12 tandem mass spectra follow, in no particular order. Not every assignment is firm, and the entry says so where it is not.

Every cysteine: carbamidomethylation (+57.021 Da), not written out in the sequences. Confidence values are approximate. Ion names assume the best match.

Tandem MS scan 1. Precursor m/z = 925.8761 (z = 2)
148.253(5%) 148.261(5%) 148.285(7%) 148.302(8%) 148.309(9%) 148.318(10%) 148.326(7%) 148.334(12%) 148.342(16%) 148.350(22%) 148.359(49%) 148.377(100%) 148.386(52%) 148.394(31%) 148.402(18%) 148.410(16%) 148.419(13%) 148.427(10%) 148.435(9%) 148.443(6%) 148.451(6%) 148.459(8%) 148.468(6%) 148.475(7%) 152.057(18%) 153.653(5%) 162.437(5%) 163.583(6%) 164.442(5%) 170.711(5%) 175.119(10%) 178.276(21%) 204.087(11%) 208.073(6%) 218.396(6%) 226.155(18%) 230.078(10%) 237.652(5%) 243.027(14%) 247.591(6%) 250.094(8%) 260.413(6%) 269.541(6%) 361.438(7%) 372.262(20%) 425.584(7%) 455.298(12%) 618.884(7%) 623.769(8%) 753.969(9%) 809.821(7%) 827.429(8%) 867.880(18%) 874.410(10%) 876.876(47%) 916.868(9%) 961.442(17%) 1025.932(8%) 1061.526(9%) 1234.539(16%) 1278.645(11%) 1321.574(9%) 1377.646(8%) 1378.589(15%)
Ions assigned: -
Assignment: no peptide assigned

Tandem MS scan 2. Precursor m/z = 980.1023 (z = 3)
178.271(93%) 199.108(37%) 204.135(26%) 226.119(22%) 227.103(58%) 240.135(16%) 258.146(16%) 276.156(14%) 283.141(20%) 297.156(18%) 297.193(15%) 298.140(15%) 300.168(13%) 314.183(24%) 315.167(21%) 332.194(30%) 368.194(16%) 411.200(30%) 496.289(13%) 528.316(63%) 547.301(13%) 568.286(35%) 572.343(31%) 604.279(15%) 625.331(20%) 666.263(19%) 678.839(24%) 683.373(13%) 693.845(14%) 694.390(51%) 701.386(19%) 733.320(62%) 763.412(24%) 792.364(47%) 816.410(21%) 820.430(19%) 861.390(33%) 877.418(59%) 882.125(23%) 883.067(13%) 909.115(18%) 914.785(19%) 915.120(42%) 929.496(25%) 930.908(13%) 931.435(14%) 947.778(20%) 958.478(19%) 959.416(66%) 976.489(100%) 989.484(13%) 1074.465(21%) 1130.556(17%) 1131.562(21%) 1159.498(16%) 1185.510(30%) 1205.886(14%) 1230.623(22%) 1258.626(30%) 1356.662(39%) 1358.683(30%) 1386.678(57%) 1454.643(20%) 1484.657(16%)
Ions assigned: 204.135 = y2 +GK, 332.194 = y3 +Q, 528.316 = y5 +PV, 792.364 = y7 +PS[+79.9663], 1454.643 = y13, 666.263 = b6, 1074.465 = b10, 1484.657 = b14, 314.183 = y3-H2O, 315.167 = y3-NH3, 694.390 = y7-H3PO4, 861.390 = y8-H3PO4, 989.484 = y9-H3PO4, 1131.562 = y11-H3PO4, 1356.662 = y13-H3PO4, 678.839 = y13-H3PO4²⁺, 568.286 = b6-H3PO4, 877.418 = b9-H3PO4, 976.489 = b10-H3PO4, 1130.556 = b12-H3PO4, 1258.626 = b13-H3PO4, 1386.678 = b14-H3PO4, 693.845 = b14-H3PO4²⁺, 226.119 = internal-QP, 283.141 = internal-PGQ, 297.156 = internal-PQA, 368.194 = internal-PQAA, 411.200 = internal-PGQQ, 496.289 = internal-PQAAK
Assignment: SS[+79.9663]PSARPPDVPGQQPQAAKS[+79.9663]PS[+79.9663]PVQGK, 65% or S[+79.9663]SPSARPPDVPGQQPQAAKS[+79.9663]PS[+79.9663]PVQGK, 20% or SSPS[+79.9663]ARPPDVPGQQPQAAKS[+79.9663]PS[+79.9663]PVQGK, 15%
The site of the modification is ambiguous.

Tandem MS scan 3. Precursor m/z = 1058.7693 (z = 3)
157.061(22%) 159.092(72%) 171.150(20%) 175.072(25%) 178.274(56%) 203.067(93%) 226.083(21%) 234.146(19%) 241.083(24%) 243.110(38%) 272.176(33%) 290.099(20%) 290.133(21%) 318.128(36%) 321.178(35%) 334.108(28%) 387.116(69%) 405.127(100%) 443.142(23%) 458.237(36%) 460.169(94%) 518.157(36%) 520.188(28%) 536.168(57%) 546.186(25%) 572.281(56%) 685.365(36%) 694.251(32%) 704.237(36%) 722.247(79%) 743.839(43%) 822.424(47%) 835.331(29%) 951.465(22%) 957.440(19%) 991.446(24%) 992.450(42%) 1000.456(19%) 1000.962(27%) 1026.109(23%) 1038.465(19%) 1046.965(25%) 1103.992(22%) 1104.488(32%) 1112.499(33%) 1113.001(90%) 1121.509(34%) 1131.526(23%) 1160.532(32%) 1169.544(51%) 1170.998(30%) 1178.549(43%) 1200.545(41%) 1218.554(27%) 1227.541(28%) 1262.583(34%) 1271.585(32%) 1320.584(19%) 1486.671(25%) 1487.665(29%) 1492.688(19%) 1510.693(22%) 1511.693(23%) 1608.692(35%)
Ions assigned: 234.146 = y2 +SK, 321.178 = y3 +S, 458.237 = y4 +H, 572.281 = y5 +N, 685.365 = y6 +L, 822.424 = y7 +H, 951.465 = y8 +E, 203.067 = b2 +SD, 290.099 = b3 +S, 405.127 = b4 +D, 536.168 = b5 +M, 722.247 = b6 +W, 835.331 = b7 +I, 1510.693 = y14-H3PO4, 1000.456 = y19-H3PO4²⁺, 1121.509 = y21-H3PO4²⁺, 387.116 = b4-H2O, 518.157 = b5-H2O, 704.237 = b6-H2O, 175.072 = a2, 694.251 = a6, 1026.109 = precursor-H3PO4³⁺, 243.110 = internal-NQ, 290.133 = internal-MW-CO, 318.128 = internal-MW, 334.108 = internal-SDM, 520.188 = internal-SDMW, 159.092 = imm. W, 1000.962 = y19-H3PO4²⁺ 13C, 1511.693 = y14-H3PO4 13C
Assignment: SDSDMWINQSSSLDSSTS[+79.9663]SQEHLNHSSK, 30% or SDSDMWINQSSSLDSSTSS[+79.9663]QEHLNHSSK, 25% or SDSDMWINQSSSLDSS[+79.9663]TSSQEHLNHSSK, 15% or SDSDMWINQSSSLDSST[+79.9663]SSQEHLNHSSK, 15%
The site of the modification is ambiguous.

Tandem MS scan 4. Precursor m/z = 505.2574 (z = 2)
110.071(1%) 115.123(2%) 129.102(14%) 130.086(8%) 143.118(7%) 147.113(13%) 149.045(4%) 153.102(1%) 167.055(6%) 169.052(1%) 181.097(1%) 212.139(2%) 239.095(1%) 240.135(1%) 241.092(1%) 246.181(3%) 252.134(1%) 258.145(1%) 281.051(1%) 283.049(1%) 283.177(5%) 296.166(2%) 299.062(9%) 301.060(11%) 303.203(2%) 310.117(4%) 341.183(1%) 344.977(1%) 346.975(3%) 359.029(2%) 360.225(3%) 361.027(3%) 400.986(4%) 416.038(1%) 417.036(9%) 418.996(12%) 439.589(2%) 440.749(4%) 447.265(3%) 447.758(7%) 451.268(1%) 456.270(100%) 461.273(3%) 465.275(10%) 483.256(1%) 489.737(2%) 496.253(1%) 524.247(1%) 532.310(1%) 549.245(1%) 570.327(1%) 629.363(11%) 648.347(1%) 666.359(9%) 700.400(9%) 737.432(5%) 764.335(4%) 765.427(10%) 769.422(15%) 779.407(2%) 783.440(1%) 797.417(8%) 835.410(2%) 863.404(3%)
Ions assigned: -
Assignment: unassigned

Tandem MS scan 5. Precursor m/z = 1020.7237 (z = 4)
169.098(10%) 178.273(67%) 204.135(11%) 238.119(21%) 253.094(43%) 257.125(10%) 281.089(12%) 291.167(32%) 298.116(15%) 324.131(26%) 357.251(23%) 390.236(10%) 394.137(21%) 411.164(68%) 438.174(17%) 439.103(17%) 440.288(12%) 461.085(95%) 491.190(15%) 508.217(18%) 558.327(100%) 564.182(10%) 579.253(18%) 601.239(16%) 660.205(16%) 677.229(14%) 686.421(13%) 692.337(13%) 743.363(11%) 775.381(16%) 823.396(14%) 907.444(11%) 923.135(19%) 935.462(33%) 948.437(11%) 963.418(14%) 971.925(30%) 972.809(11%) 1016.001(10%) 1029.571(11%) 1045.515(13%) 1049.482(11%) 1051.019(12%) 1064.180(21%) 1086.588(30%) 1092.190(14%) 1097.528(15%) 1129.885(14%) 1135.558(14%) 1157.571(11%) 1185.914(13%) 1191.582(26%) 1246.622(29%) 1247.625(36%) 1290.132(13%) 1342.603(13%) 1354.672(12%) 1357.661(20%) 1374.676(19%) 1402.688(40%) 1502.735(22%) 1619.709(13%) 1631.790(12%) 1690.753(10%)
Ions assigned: -
Assignment: unknown

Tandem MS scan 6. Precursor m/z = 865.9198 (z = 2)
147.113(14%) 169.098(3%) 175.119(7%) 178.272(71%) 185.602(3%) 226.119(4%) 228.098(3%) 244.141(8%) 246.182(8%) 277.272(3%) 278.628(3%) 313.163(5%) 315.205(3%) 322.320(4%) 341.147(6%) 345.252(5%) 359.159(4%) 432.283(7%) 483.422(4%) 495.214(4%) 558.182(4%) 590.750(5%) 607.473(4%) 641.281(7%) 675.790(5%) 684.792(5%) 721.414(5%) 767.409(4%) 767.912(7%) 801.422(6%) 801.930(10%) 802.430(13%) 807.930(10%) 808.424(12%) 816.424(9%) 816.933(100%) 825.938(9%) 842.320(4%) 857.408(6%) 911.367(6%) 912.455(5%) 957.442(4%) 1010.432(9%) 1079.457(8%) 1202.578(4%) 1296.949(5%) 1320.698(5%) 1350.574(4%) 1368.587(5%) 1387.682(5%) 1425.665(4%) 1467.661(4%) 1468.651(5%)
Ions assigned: 147.113 = y1 +K, 246.182 = y2 +V, 345.252 = y3 +V, 432.283 = y4 +S, 721.414 = y7 +STT, 1320.698 = y13, 244.141 = b2 +RS, 911.367 = b8, 1010.432 = b9 +V, 313.163 = b3-H3PO4, 912.455 = b9-H3PO4, 1079.457 = b10-H2O, 590.750 = b11-H2O²⁺, 641.281 = b12-H2O²⁺, 1368.587 = b13-H2O, 684.792 = b13-H2O²⁺, 1387.682 = b14-H3PO4, 1467.661 = b14-H2O, 1468.651 = b14-NH3, 816.933 = precursor-H3PO4²⁺, 857.408 = precursor-NH3²⁺
Assignment: RSS[+79.9663]SELNGVSTTSVVK, 75% or RS[+79.9663]SSELNGVSTTSVVK, 10% or RSSS[+79.9663]ELNGVSTTSVVK, 10%
The site of the modification is ambiguous.

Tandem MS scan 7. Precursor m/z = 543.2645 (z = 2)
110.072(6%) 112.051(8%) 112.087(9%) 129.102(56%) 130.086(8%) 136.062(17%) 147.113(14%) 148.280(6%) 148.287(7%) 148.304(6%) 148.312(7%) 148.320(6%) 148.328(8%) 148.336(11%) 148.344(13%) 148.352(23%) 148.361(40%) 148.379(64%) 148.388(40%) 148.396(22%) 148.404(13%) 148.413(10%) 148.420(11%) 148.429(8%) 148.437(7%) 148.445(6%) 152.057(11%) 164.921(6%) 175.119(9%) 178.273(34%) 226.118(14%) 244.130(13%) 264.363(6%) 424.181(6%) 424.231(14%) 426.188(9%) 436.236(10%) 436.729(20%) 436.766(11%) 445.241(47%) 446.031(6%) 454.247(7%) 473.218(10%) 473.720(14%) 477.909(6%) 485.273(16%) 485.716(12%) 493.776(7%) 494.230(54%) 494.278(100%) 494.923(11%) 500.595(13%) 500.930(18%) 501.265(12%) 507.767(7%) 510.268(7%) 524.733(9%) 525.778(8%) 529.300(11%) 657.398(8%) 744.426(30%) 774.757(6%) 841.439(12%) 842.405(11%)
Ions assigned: 175.119 = y1 +R, 842.405 = y7, 501.265 = b5, 657.398 = y6-H3PO4, 744.426 = y7-H3PO4, 494.278 = precursor-H3PO4²⁺, 112.087 = imm. R-NH3
Assignment: RSSGLS[+79.9663]RSR, 55% or RSSGLSRS[+79.9663]R, 30% or RSS[+79.9663]GLSRSR, 5%
The site of the modification is ambiguous.

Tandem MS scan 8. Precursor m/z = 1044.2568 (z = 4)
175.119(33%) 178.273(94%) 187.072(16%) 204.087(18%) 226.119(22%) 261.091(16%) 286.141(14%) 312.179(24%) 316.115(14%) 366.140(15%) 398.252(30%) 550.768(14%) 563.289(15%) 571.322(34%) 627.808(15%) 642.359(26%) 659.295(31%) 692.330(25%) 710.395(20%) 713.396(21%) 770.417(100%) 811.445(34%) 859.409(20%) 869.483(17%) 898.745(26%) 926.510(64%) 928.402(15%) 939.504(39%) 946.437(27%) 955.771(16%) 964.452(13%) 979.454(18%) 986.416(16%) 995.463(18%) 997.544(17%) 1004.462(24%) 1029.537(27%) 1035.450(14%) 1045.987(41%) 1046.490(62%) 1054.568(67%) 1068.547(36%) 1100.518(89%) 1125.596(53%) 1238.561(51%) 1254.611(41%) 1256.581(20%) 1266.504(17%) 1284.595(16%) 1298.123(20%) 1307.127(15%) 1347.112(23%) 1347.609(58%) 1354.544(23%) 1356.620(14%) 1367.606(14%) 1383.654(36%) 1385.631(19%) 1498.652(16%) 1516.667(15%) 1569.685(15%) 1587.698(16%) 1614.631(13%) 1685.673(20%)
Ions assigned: -
Assignment: unassigned

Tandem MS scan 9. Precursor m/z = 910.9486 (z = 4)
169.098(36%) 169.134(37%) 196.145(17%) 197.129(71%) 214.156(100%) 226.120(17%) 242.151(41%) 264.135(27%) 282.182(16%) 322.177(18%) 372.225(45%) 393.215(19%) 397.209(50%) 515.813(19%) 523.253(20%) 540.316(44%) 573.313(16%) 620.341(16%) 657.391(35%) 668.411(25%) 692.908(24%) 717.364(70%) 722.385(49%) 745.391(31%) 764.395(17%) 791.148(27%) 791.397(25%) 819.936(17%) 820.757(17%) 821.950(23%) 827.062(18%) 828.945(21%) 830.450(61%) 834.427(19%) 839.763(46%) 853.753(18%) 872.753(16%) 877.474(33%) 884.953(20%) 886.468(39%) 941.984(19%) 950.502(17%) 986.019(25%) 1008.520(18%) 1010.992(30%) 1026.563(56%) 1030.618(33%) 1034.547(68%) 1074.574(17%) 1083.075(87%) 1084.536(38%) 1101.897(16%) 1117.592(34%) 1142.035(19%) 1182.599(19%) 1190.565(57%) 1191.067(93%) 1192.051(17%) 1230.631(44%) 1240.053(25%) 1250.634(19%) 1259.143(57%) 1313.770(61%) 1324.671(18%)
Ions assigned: 372.225 = y3 +PQK, 540.316 = y5 +PA, 668.411 = y6 +K, 1030.618 = y9 +PHK, 515.813 = y9²⁺, 1313.770 = y12 +PVS, 657.391 = y12²⁺, 692.908 = y13²⁺ +A, 821.950 = y15²⁺ +EE, 886.468 = y16²⁺ +E, 950.502 = y17²⁺ +Q, 986.019 = y18²⁺ +A, 1034.547 = y19²⁺ +P, 1083.075 = y20²⁺ +P, 722.385 = y20³⁺, 242.151 = b2 +QL, 941.984 = y17-NH3²⁺, 1117.592 = y21-H3PO4²⁺, 1230.631 = y23-H3PO4²⁺, 1259.143 = y24-H3PO4²⁺, 1324.671 = y25-H3PO4²⁺, 322.177 = b3-NH3, 393.215 = b4-NH3, 620.341 = b6-H2O, 764.395 = b8-H2O, 877.474 = b9-H2O, 1008.520 = b10-H2O, 214.156 = a2, 169.098 = internal-PA, 169.134 = internal-PV-CO, 197.129 = internal-PV, 226.120 = internal-PQ, 282.182 = internal-LPA, 397.209 = internal-PALD, 523.253 = internal-PPAQE
Assignment: QLPALDGSLMGPES[+79.9663]PPAQEEEAPVSPHKKPAPQK, 99%

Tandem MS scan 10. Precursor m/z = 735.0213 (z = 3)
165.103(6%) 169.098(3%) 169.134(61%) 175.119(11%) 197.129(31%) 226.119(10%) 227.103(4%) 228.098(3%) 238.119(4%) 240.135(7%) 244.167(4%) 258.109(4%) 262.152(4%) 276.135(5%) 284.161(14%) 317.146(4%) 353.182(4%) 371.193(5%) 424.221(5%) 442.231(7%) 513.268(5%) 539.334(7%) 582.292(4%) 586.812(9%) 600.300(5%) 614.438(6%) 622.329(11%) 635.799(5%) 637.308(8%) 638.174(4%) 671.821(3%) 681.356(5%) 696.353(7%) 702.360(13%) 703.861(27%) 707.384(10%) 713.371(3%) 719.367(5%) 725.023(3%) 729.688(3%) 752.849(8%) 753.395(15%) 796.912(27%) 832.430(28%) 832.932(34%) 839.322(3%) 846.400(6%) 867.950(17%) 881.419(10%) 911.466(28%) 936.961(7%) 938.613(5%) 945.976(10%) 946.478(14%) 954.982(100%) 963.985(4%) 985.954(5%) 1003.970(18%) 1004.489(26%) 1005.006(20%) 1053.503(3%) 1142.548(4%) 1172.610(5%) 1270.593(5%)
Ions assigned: 175.119 = y1 +R, 262.152 = y2 +S, 1270.593 = y13, 635.799 = y13²⁺, 752.849 = y15²⁺ +YA, 881.419 = y18²⁺ +ASV, 1003.970 = y21²⁺ +SSA, 1053.503 = y22²⁺ +V, 197.129 = b2 +PV, 284.161 = b3 +S, 371.193 = b4 +S, 442.231 = b5 +A, 513.268 = b6 +A, 600.300 = b7 +S, 1172.610 = y13-H3PO4, 586.812 = y13-H3PO4²⁺, 622.329 = y14-H3PO4²⁺, 703.861 = y15-H3PO4²⁺, 753.395 = y16-H3PO4²⁺, 796.912 = y17-H3PO4²⁺, 832.430 = y18-H3PO4²⁺, 867.950 = y19-H3PO4²⁺, 911.466 = y20-H3PO4²⁺, 954.982 = y21-H3PO4²⁺, 353.182 = b4-H2O, 424.221 = b5-H2O, 582.292 = b7-H2O, 681.356 = b8-H2O, 169.134 = a2, 702.360 = precursor-H3PO4³⁺, 317.146 = internal-SSAA, 832.932 = y18-H3PO4²⁺ 13C
Assignment: PVSSAASVYAGAGGSGS[+79.9663]RISVSR, 50% or PVSSAASVYAGAGGS[+79.9663]GSRISVSR, 45%
The site of the modification is ambiguous.

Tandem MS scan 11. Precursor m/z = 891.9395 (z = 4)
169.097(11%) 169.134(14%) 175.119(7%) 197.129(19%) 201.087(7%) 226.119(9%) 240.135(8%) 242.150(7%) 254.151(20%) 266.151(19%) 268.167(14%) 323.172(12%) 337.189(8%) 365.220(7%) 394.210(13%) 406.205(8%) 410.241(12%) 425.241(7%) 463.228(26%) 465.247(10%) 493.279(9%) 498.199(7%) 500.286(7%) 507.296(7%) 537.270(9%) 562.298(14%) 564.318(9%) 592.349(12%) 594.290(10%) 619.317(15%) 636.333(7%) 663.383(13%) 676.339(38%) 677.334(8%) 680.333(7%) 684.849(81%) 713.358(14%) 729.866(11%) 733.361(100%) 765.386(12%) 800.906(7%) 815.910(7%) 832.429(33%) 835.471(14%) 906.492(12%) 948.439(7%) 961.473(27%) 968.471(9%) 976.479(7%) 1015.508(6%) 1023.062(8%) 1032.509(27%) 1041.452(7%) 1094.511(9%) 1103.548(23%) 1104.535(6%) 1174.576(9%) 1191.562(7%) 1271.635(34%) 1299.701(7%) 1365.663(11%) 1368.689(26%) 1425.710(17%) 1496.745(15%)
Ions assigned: 175.119 = y1 +R, 406.205 = y4 +GSS, 463.228 = y5 +G, 562.298 = y6 +V, 619.317 = y7 +G, 676.339 = y8 +G, 733.361 = y9 +G, 832.429 = y10 +V, 961.473 = y11 +E, 1032.509 = y12 +A, 1103.548 = y13 +A, 1174.576 = y14 +A, 1271.635 = y15 +P, 1368.689 = y16 +P, 684.849 = y16²⁺, 1425.710 = y17 +G, 713.358 = y17²⁺, 1496.745 = y18 +A, 254.151 = b3-H3PO4, 592.349 = b7-H3PO4, 663.383 = b8-H3PO4, 835.471 = b10-H3PO4, 1365.663 = b16-H3PO4, 169.097 = internal-PA, 169.134 = internal-VP-CO, 197.129 = internal-VP, 201.087 = internal-AE, 226.119 = internal-AGP, 240.135 = internal-PAA, 242.150 = internal-VAA, 266.151 = internal-PPA, 268.167 = internal-PVA, 323.172 = internal-AGPP, 337.189 = internal-PPAA, 365.220 = internal-PPAV, 410.241 = internal-PVAAA, 507.296 = internal-PPAVAA, 537.270 = internal-PPAAAE, 677.334 = y8 13C, 1104.535 = y13 13C
Assignment: AT[+79.9663]VPVAAATAAEGEGSPPAVAAVAGPPAAAEVGGGVGGSSR, 65% or ATVPVAAATAAEGEGS[+79.9663]PPAVAAVAGPPAAAEVGGGVGGSSR, 30% or ATVPVAAAT[+79.9663]AAEGEGSPPAVAAVAGPPAAAEVGGGVGGSSR, 5%
The site of the modification is ambiguous.

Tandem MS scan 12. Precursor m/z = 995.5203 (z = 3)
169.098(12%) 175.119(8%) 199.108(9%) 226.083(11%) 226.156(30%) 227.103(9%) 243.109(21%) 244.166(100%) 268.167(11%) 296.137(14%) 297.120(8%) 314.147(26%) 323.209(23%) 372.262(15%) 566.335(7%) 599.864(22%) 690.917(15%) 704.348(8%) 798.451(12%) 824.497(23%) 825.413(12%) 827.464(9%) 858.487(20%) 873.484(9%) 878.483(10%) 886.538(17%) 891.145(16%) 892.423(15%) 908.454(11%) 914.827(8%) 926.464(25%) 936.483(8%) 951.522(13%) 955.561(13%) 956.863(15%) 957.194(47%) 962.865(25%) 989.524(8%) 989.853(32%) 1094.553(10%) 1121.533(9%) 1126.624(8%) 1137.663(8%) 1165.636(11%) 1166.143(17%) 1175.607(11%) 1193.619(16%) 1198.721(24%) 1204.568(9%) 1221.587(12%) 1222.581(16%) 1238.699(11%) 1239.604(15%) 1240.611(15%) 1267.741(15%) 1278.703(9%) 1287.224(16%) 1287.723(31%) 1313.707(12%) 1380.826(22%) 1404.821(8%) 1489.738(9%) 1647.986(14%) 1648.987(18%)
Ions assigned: -
Assignment: no peptide assigned

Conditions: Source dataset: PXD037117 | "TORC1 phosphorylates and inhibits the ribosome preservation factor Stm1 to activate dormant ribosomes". Species listed for the study: Saccharomyces cerevisiae and Homo sapiens. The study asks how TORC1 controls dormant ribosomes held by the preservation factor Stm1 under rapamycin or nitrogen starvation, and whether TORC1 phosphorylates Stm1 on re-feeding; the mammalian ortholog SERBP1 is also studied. Tandem mass spectra were obtained on Orbitrap Fusion Lumos.